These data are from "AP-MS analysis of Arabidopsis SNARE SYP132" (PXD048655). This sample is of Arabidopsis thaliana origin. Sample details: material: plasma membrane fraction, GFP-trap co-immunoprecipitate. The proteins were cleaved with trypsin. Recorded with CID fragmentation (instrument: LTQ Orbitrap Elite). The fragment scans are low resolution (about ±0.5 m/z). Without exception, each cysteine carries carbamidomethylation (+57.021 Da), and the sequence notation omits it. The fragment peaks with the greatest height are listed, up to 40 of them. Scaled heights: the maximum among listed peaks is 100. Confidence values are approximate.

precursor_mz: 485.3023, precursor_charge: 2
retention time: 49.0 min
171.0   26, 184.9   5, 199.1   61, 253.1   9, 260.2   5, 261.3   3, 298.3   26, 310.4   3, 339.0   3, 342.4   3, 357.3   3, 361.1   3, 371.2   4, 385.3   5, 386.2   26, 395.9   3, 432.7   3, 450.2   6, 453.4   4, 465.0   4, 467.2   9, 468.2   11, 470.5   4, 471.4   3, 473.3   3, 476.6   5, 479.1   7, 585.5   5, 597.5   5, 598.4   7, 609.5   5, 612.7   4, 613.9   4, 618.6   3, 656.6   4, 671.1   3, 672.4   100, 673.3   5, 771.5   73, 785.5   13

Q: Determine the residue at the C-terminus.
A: K, lysine.

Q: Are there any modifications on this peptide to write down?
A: No, nothing to report.

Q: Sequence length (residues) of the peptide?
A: Residues: 9.

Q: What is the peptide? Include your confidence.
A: LALSDIPLK
Chance of being right: 0.95

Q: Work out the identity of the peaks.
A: {"y2+": 260.2, "b3+": 298.3, "y3+": 357.3, "b4+": 385.3, "y4-NH3+": 453.4, "y4+": 470.5, "y6+": 672.4, "y6+ iso1": 673.3, "y7+": 785.5}

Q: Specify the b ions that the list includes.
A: b3 and b4.

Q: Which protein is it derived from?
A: Uncharacterized protein (C24_LOCUS1838, A0A5S9UXX1), residues 181 to 189.